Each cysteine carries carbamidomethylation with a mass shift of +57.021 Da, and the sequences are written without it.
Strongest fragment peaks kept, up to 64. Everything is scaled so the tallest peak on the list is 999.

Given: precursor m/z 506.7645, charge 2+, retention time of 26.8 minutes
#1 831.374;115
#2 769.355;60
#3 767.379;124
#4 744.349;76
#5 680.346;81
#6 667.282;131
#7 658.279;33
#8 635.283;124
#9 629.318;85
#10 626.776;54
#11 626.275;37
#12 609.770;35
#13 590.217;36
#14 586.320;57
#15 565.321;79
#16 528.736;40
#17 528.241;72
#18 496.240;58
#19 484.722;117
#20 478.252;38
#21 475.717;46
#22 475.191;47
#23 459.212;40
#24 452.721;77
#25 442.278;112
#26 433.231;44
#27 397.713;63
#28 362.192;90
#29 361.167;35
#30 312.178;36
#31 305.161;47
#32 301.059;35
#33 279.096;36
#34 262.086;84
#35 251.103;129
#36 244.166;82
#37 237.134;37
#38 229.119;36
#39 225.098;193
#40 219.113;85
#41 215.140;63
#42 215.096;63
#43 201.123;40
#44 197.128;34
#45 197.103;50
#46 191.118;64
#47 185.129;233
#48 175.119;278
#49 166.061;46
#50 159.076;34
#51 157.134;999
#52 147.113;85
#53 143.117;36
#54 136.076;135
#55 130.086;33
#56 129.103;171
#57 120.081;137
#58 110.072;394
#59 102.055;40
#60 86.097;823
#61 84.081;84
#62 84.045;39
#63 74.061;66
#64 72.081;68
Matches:
  FAAHIDNPK (very strong)
Molecular formula: C46H69N13O13 | Theoretical neutral mass: 1011.5138 Da | Error: +0.7 ppm | Matched intensity: 32% | Bond coverage: 6 of 8 | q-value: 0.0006 | Species: Ectocarpus siliculosus | Precursor neutral mass: 1011.514 Da
What each peak is: 84.081: imm K-17; 86.097: imm L/I; 110.072: imm H; 120.081: imm F; 129.103: y1-18; 130.086: y1-17; 147.113: y1; 191.118: a2; 219.113: b2; 244.166: y2; 362.192: y6^2+; 397.713: y7^2+; 433.231: y8^2+; 586.320: y5

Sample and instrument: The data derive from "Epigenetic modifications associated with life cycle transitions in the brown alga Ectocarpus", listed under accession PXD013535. Species: Ectocarpus siliculosus. Proteolysis: trypsin. Spectra were acquired by HCD fragmentation; the instrument was Q Exactive HF-X.